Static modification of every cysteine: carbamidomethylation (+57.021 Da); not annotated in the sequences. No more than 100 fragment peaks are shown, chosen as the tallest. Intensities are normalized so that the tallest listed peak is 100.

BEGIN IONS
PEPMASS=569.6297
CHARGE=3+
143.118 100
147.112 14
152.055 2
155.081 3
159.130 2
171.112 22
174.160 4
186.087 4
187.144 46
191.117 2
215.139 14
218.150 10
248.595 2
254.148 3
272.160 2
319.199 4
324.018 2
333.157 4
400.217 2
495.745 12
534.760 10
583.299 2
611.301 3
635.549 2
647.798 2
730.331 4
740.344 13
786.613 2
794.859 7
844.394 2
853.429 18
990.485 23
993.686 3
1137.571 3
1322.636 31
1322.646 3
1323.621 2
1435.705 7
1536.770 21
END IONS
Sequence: GITINAFHLEYETAK (99%)
Mods: none | Chemical formula: C78H119N19O24 | Error: -0.2 ppm | Intensity explained: 85% | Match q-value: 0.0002 | Residues whose order the peaks leave open: G1-I2, N5-F7, Y11-E12
Assignments: 143.118 a2, 147.112 y1, 171.112 b2, 186.087 NA internal, 187.144 IT-CO internal, 215.139 IT internal, 218.150 y2, 254.148 b3-H2O, 272.160 b3, 319.199 y3, 333.157 NAF internal, 400.217 TINA internal, 495.745 y8 2+, 611.301 y5, 740.344 y6, 853.429 y7, 990.485 y8, 1322.636 y11, 1435.705 y12, 1536.770 y13

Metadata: Organism(s): Caenorhabditis elegans. Conditions of this sample: material: whole worm lysate, RNA bait pulldown; time: gravid adult; medium: NGM plates with E. coli HB101. Digestion: trypsin. Acquisition was done on Q Exactive. Processing: isotope clusters collapsed and converted to charge 1; other peaks left as measured.